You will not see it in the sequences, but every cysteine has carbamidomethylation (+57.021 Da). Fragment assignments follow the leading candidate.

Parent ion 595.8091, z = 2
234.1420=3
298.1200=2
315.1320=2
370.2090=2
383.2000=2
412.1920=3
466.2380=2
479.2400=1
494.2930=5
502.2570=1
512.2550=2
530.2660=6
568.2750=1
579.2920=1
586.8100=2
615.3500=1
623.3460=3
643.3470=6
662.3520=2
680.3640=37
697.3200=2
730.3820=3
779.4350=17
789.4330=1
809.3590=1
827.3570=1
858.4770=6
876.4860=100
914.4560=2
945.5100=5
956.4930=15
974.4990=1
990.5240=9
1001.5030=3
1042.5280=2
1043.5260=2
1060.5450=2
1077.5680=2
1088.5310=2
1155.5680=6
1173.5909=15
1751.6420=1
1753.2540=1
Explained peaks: {"234.1420": "y2 +SK", "494.2930": "y4 +FI", "623.3460": "y5 +E", "680.3640": "y6 +G", "779.4350": "y7 +V", "876.4860": "y8 +P", "990.5240": "y9 +N", "1077.5680": "y10 +S", "315.1320": "b3 +[+42.0106]-ASN", "568.2750": "b6 +PVG", "697.3200": "b7 +E", "662.3520": "y6-H2O", "858.4770": "y8-H2O", "1060.5450": "y10-NH3", "827.3570": "b8-NH3", "586.8100": "precursor-H2O++", "530.2660": "internal-PVGEF", "643.3470": "internal-PVGEFI"}
Likeliest peptide: [+42.0106]-ASNPVGEFISK (confidence 0.99)
Modifications: acetylation on the N-terminus
Intensity explained: 72%
Cleavages seen: 8 of 10
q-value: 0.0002
Order taken from the database: F8-I9, S10-K11

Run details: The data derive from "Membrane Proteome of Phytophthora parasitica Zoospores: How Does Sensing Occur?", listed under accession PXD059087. In terms of species, the sample is from Phytophthora nicotianae. Proteins were subjected to digestion with trypsin. Note that the instrument was timsTOF Pro.